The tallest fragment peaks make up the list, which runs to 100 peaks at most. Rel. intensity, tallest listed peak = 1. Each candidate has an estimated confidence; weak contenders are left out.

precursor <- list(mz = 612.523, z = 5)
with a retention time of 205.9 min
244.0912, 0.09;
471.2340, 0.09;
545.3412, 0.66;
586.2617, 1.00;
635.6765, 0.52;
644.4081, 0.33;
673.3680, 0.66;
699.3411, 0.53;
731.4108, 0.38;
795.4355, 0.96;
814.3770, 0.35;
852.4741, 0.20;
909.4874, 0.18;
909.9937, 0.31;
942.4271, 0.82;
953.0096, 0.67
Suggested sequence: HGYLDLDQVLSDIQARPPMQHVIVTGR 0.85; else HGYLDLDQVLSDLQARPPMQHVIVTGR 0.05
The sequence fits with Ile and with Leu.
Modified residues: none
Chemical formula: C134H216N40O40S
Calculated mass: 3057.5818 Da
Intensity explained: 97%
Bonds covered: 12 of 26
Protein match: Corrinoid adenosyltransferase (cobO, Q88MA2)
Location: 142-168
Protein's organism: Pseudomonas putida
Observed mass: 3057.579 Da
Peak annotations under the best match: 586.2617 b5, 795.4355 y14²⁺, 942.4271 b8, 953.0096 y17²⁺, 545.3412 y5, 673.3680 y18³⁺, 699.3411 b6, 635.6765 y17³⁺, 731.4108 y13²⁺, 814.3770 b7, 644.4081 y6, 909.9937 y16²⁺+i, 909.4874 y16²⁺, 471.2340 b4, 244.0912 int(DQ)

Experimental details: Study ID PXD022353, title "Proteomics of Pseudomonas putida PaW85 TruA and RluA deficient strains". The sample analysed here came from Pseudomonas putida KT2440. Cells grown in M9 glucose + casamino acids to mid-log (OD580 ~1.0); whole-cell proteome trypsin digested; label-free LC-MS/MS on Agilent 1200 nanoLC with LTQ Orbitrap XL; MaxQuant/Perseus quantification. Recorded for this sample: strain: PaW85 (KT2440 isogenic); material: whole cells; genotype: wild type; medium: M9 glucose + casamino acids; time: mid-log phase. Proteins were cut into peptides with trypsin. Source instrument: LTQ Orbitrap XL.